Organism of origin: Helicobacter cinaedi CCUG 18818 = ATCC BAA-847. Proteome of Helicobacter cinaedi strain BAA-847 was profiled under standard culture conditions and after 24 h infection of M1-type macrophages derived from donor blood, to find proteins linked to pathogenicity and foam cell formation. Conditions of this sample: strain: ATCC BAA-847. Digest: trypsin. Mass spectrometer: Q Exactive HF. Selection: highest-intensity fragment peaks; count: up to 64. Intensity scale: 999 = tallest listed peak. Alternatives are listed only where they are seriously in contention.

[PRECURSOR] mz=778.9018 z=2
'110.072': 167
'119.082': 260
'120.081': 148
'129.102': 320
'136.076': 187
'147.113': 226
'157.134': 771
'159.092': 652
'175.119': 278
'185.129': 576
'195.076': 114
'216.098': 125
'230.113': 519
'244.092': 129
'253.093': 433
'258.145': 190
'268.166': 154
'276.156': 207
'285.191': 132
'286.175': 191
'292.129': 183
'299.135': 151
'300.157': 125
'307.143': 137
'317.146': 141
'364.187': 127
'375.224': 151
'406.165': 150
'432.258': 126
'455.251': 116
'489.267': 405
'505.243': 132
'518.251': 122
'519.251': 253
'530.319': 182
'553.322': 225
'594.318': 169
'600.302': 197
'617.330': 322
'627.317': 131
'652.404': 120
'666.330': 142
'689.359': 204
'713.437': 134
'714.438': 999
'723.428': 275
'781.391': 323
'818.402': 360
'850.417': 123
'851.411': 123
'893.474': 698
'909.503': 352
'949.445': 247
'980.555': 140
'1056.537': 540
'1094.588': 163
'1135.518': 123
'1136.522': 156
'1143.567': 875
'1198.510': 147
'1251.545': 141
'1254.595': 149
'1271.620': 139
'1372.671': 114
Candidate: ALTQSYIYQNVEK
Confidence: 0.99
Modifications: none
Calculated mass: 1555.7882 Da
Intensity explained: 44%
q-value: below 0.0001
Precursor neutral mass: 1555.789 Da
Fragment ions:
'110.072': 167 (unknown)
'119.082': 260 (unknown)
'120.081': 148 (unknown)
'129.102': 320 (y_1-H2O)
'136.076': 187 (imm(Y))
'147.113': 226 (y_1)
'157.134': 771 (a_2)
'159.092': 652 (unknown)
'175.119': 278 (unknown)
'185.129': 576 (b_2)
'195.076': 114 (unknown)
'216.098': 125 (unknown)
'230.113': 519 (unknown)
'244.092': 129 (unknown)
'253.093': 433 (unknown)
'258.145': 190 (y_2-H2O)
'268.166': 154 (b_3-H2O)
'276.156': 207 (y_2)
'285.191': 132 (unknown)
'286.175': 191 (b_3)
'292.129': 183 (unknown)
'299.135': 151 (TQS-H2O internal)
'300.157': 125 (unknown)
'307.143': 137 (unknown)
'317.146': 141 (TQS internal)
'364.187': 127 (SYI internal)
'375.224': 151 (y_3)
'406.165': 150 (unknown)
'432.258': 126 (unknown)
'455.251': 116 (unknown)
'489.267': 405 (y_4)
'505.243': 132 (YQNV internal)
'518.251': 122 (unknown)
'519.251': 253 (unknown)
'530.319': 182 (unknown)
'553.322': 225 (unknown)
'594.318': 169 (unknown)
'600.302': 197 (y_5-NH3)
'617.330': 322 (y_5)
'627.317': 131 (y_10-H2O^2)
'652.404': 120 (unknown)
'666.330': 142 (unknown)
'689.359': 204 (unknown)
'713.437': 134 (unknown)
'714.438': 999 (unknown)
'723.428': 275 (unknown)
'781.391': 323 (unknown)
'818.402': 360 (unknown)
'850.417': 123 (unknown)
'851.411': 123 (unknown)
'893.474': 698 (y_7)
'909.503': 352 (unknown)
'949.445': 247 (unknown)
'980.555': 140 (unknown)
'1056.537': 540 (y_8)
'1094.588': 163 (unknown)
'1135.518': 123 (unknown)
'1136.522': 156 (unknown)
'1143.567': 875 (y_9)
'1198.510': 147 (unknown)
'1251.545': 141 (unknown)
'1254.595': 149 (y_10-NH3)
'1271.620': 139 (y_10)
'1372.671': 114 (y_11)
Probable co-eluting peptide: IGEVHDGAATMDWMEQEKER (3+), giving y_1 at 175.12, b_3 at 300.16, y_3 at 432.26, y_5 at 689.36, y_6 at 818.40, y_7 at 949.45, y_8 at 1135.52